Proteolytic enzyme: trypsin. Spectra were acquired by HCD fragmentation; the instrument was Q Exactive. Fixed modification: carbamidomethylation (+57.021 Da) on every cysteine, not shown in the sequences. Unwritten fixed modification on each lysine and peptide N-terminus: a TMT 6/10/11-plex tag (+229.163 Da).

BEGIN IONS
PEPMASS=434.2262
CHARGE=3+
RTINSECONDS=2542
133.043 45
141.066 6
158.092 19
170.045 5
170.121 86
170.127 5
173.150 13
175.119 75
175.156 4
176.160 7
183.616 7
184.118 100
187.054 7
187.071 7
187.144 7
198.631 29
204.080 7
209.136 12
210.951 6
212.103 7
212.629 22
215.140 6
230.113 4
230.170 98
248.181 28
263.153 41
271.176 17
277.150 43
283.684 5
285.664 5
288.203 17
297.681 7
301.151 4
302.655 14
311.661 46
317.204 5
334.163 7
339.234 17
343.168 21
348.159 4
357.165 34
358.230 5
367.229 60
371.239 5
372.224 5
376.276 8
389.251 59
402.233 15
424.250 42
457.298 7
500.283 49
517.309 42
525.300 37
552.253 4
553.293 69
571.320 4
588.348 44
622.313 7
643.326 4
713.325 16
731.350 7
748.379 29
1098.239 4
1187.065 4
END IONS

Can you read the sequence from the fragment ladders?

The uncharged mass of the precursor at m/z 434.2262 (3+) is 1299.657 Da.

Beginning at water plus a proton (19.018), read the y ions from the C-terminus:
y1 175.119: +156.101 = R
y2 288.203: +113.084 = L/I
y3 389.251: +101.048 = T
y4 517.309: +128.058 = Q
y5 588.348: +71.039 = A
y6 748.379: +160.031 = C(+57.02)
From the last y ion to the whole peptide (MH+): 552.29 = perhaps H + W, after taking off the terminal +229.16 (order unknown)

b ladder as read from the N-terminus, with a proton (1.007) as the base:
b1 367.229: +366.222 = H with the terminal +229.16
b2 424.250: +57.021 = G
b3 553.293: +129.043 = E
b4 713.325: +160.032 = C(+57.02)

Assigned peptide HGECAQTIR, theoretical mass 1299.656 Da. Note that the steps do not separate L from I.

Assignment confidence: firm, 99%
Marked peaks: y1 at 175.119, y2 at 288.203, y3 at 389.251, y4 at 517.309, y5 at 588.348, y6 at 748.379, b1 at 367.229, b1^2 at 184.118, b2 at 424.250, b2^2 at 212.629, b3 at 553.293, b3^2 at 277.150, b4 at 713.325, b4^2 at 357.165, y1-NH3 at 158.092, y2-NH3 at 271.176, y3-H2O at 371.239, y3-NH3 at 372.224, y4-NH3 at 500.283, y5-NH3 at 571.320, y6-NH3 at 731.350, b4-H2O^2 at 348.159, a1 at 339.234, a3 at 525.300, internal GE at 187.071, internal TI-CO at 187.144, internal QT-H2O at 212.103, internal TI at 215.140, internal QT at 230.113, internal AQT at 301.151, C(cam) immonium at 133.043, cleaved tag at 230.170